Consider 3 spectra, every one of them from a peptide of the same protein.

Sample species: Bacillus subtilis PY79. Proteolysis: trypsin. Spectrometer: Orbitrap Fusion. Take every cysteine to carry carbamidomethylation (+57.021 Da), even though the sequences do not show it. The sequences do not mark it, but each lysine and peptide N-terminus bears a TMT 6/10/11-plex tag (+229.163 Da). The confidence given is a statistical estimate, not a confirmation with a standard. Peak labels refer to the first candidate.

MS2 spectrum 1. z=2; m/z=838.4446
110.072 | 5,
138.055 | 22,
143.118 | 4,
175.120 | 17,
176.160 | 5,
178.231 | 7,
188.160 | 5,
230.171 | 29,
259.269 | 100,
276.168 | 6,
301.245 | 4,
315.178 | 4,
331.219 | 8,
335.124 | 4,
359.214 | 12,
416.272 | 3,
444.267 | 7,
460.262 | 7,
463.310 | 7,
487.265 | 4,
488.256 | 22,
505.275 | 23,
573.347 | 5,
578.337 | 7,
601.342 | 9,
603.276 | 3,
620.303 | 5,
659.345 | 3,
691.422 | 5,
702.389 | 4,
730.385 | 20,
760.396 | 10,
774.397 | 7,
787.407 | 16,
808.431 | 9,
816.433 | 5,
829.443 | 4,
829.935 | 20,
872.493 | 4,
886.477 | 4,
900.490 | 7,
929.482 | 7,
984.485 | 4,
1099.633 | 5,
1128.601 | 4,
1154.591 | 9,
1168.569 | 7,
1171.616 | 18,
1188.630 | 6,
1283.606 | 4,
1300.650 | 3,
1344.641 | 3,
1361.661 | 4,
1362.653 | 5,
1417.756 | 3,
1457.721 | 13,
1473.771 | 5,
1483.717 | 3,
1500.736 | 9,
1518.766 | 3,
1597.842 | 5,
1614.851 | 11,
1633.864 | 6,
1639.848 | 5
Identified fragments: 175.120: y1+ +R; 276.168: y2+ +T; 505.275: y4+ +QT; 620.303: y5+ +D; 1188.630: y10+; 659.345: y11++ +E; 359.214: b1+ +E; 488.256: b2+ +E; 601.342: b3+ +L; 730.385: b4+ +E; 787.407: b5+ +G; 900.490: b6+ +L; 1171.616: b8+ +RD; 487.265: y4-H2O+; 603.276: y5-NH3+; 929.482: y8-NH3+; 1300.650: y11-NH3+; 1154.591: b8-NH3+; 331.219: a1+; 460.262: a2+; 573.347: a3+; 702.389: a4+; 872.493: a6+; 829.443: p-H2O++; 829.935: p-NH3++; 230.171: cleaved tag
Peptide matches:
1. EELEGLRDQTTR [very high, 99%]

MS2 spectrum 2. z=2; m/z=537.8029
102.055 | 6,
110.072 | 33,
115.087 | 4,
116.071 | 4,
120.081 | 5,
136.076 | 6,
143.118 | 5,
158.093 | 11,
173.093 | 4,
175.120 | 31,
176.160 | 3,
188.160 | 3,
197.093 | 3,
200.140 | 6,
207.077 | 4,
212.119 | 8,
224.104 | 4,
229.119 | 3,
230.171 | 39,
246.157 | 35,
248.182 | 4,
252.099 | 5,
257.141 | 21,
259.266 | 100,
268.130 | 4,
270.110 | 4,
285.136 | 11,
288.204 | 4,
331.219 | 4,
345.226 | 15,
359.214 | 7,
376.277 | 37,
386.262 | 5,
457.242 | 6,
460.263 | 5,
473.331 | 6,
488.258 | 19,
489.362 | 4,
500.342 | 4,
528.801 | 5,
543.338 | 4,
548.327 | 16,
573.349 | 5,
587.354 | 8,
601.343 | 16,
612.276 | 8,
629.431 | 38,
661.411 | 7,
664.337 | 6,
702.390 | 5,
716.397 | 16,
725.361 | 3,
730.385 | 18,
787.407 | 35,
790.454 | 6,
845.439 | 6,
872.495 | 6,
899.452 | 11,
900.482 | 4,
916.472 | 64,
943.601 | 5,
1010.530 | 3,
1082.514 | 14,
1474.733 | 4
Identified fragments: 175.120: y1+ +R; 288.204: y2+ +L; 345.226: y3+ +G; 587.354: y5+ +LE; 716.397: y6+ +E; 359.214: b1+ +E; 488.258: b2+ +E; 601.343: b3+ +L; 730.385: b4+ +E; 787.407: b5+ +G; 158.093: y1-NH3+; 457.242: y4-NH3+; 331.219: a1+; 460.263: a2+; 573.349: a3+; 702.390: a4+; 528.801: p-H2O++; 102.055: E immonium; 230.171: cleaved tag
Peptide matches:
1. EELEGLR [very high, 99%]

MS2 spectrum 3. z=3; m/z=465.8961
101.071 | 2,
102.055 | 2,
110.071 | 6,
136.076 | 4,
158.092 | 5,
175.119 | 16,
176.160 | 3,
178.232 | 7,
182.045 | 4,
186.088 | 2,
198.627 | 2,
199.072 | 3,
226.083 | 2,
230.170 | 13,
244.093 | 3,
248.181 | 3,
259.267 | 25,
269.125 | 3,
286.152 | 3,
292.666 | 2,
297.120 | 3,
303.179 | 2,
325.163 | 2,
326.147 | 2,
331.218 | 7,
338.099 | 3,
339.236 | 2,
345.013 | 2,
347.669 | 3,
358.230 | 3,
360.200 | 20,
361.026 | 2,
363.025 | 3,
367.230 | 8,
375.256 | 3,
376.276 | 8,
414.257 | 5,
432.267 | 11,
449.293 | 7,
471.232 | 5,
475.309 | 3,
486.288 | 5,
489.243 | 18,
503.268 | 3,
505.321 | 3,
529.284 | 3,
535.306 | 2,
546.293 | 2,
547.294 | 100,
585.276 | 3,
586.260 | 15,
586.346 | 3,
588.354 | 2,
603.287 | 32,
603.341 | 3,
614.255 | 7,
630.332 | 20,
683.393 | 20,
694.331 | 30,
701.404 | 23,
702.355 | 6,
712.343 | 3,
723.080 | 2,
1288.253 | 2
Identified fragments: 175.119: y1+ +R; 303.179: y2+ +Q; 360.200: y3+ +G; 489.243: y4+ +E; 603.287: y5+ +N; 702.355: y6+ +V; 331.218: b1+ +T; 432.267: b2+ +T; 547.294: b3+ +D; 694.331: b4+ +M[Oxidation]; 158.092: y1-NH3+; 286.152: y2-NH3+; 471.232: y4-H2O+; 585.276: y5-H2O+; 586.260: y5-NH3+; 414.257: b2-H2O+; 529.284: b3-H2O+; 630.332: b4-CH4SO+; 186.088: int. GQ; 226.083: int. NE-H2O; 244.093: int. NE; 101.071: Q immonium; 102.055: E immonium; 230.170: cleaved tag
Peptide matches:
1. TTDM[Oxidation]VNEGQR [very high, 99%]

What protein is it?
33 kDa chaperonin (hslO, P37565).

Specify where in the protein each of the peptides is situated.
TTDMVNEGQR (21-30), EELEGLR (280-286), EELEGLRDQTTR (280-291).

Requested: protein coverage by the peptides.
Together they cover 22 out of 291 residues (8%).